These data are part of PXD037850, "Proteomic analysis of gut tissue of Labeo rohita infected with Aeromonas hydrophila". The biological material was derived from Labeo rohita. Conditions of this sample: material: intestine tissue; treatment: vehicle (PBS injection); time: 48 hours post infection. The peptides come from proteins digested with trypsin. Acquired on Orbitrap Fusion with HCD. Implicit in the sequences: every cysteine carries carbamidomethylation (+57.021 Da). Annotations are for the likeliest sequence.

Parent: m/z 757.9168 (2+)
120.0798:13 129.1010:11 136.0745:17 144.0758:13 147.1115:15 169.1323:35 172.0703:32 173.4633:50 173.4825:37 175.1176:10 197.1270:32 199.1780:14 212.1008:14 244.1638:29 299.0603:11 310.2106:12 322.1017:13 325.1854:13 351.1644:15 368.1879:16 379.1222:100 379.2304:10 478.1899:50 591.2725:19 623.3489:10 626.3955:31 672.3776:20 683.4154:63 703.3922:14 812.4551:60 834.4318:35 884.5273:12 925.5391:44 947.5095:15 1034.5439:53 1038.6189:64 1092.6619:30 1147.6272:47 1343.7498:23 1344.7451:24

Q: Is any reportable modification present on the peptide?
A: Yes, it has carbamylation on the N-terminus.

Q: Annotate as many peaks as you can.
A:
147.1115: y1
703.3922: y6
834.4318: y7
947.5095: y8
1034.5439: y9
1147.6272: y10
1343.7498: y12
672.3776: y12(2+)
172.0703: b1
368.1879: b3
129.1010: y1-18
351.1644: b3-17
144.0758: a1
310.2106: internal-PVL
1344.7451: y12 isotope

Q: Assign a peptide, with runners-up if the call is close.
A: (carb)-QPVLSIMDQSIIK (90%)

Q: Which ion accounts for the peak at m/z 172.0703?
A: The peak at m/z 172.0703 is the ion b1, which here means the first residue (Q), charge 1+.

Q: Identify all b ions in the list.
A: b1 and b3.

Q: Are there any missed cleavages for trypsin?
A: None were missed.

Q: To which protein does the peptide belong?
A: unspecific monooxygenase (ROHU_014134, A0A498NUV7), residues 79 to 91 (shared; other genes: 3).